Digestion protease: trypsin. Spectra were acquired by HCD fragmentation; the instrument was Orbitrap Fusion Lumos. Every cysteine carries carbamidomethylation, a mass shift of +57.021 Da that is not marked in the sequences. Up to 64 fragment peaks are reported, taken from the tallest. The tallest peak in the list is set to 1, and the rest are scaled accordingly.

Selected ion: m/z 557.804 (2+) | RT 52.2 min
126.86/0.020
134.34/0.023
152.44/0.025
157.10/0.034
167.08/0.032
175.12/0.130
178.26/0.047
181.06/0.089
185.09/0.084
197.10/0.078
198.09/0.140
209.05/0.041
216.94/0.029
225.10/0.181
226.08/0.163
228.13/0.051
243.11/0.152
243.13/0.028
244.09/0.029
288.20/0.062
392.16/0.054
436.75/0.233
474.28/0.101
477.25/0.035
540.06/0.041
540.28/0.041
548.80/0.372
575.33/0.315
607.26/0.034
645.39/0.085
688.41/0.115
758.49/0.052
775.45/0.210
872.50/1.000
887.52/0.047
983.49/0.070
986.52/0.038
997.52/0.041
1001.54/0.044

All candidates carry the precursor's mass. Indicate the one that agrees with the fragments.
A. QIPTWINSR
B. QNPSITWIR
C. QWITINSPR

B, QNPSITWIR. b and y ions that find a matching peak: 2 for A, 10 for B and 2 for C.

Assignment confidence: 99%
Peak identities:
175.12  y1
288.20  y2
474.28  y3
575.33  y4
688.41  y5
775.45  y6
872.50  y7
436.75  y7 2+
243.11  b2
540.28  b5
225.10  b2-H2O
226.08  b2-NH3
548.80  precursor-H2O 2+
157.10  int. PS-CO
167.08  int. PS-H2O
185.09  int. PS